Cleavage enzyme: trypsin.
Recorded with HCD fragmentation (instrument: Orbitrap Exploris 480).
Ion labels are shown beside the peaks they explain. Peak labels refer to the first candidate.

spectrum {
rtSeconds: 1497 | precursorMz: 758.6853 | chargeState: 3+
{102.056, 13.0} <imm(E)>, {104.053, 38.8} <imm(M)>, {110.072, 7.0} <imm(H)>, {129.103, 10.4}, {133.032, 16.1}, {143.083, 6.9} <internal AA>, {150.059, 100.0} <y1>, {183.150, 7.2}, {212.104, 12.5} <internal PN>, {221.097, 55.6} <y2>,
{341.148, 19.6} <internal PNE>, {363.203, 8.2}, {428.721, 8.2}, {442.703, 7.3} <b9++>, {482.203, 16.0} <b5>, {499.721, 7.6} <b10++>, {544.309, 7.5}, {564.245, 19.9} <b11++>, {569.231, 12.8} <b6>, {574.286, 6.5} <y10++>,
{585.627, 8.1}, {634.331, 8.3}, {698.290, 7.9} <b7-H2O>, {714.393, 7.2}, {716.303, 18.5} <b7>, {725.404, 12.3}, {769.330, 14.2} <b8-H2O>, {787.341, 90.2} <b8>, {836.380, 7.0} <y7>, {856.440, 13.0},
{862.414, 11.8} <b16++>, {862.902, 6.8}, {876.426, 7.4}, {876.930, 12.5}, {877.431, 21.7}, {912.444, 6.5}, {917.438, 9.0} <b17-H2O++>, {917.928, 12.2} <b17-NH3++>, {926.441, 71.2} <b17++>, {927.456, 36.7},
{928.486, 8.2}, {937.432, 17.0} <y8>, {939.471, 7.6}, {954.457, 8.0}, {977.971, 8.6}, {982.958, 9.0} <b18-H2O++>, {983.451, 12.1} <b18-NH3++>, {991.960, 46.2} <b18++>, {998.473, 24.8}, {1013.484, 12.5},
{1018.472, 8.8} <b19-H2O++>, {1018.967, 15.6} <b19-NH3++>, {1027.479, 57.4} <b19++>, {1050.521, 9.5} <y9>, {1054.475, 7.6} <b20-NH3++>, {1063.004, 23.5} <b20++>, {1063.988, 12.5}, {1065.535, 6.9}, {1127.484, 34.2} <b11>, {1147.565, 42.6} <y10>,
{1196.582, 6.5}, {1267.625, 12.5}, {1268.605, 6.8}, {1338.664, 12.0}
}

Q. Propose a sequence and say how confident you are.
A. GTGEHSFAPNEPITREQMAAM, probability 0.99

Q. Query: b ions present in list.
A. b5, b6, b7, b8, b9, b10, b11, b16, b17, b18, b19 and b20.

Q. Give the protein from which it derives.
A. DUF4430 domain-containing protein (GFC01_06520, A0A6N7IPI9, Desulfofundulus thermobenzoicus), residues 850 to 870.

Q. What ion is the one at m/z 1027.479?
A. m/z: 1027.479 | Ion: b19++ | Description: the first 19 residues (GTGEHSFAPNEPITREQMA), charge 2+

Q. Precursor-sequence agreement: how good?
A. The calculated m/z is 758.6808, so the error is +6.0 ppm.